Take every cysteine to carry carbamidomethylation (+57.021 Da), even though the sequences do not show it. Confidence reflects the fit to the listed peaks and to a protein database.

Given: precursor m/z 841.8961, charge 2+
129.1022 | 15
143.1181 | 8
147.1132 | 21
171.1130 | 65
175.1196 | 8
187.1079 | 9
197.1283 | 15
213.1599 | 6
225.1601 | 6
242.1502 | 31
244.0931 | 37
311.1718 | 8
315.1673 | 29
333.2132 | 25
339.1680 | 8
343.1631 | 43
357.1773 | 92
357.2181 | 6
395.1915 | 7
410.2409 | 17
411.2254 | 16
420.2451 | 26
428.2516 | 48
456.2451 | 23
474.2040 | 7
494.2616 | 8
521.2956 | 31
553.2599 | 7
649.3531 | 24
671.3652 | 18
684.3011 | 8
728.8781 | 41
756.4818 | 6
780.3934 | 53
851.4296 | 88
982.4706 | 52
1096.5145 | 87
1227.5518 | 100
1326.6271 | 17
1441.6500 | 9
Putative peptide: LGADVMNMAMQTSSVK
P(correct): 0.99
Mods: none
Molecular formula: C68H119N19O24S3
Theoretical neutral mass: 1681.7837 Da
Bond coverage: 13 of 15
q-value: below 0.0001
Source protein: Aspartate carbamoyltransferase catalytic subunit (pyrB, A1B548)
Residues: 69-84
Measured neutral mass: 1681.778 Da
Residues the ladder does not order: L1-G2, S14-V15
Peak labels: y11 = 1227.5518, b4 = 357.1773, y8 = 851.4296, y10 = 1096.5145, b2 = 171.1130, y7 = 780.3934, y9 = 982.4706, a5 = 428.2516, internal-GADV = 343.1631, internal-GAD = 244.0931, b3 = 242.1502, y5 = 521.2956, y4 = 420.2451, y3 = 333.2132, y6 = 649.3531, b5 = 456.2451, y1 = 147.1132, y12 = 1326.6271, y1-H2O = 129.1022, internal-SV = 187.1079, y13 = 1441.6500, b4-H2O = 339.1680, b7-NH3 = 684.3011, a2 = 143.1181

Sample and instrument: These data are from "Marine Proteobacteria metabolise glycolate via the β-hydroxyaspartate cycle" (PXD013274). The biological source of the sample is Paracoccus denitrificans PD1222. Experimental condition: strain: PD1222; material: cells; time: mid-exponential phase; extract: SDS lysate, tryptic peptides (SP3). Enzyme used for proteolysis: trypsin. The data come from Q Exactive.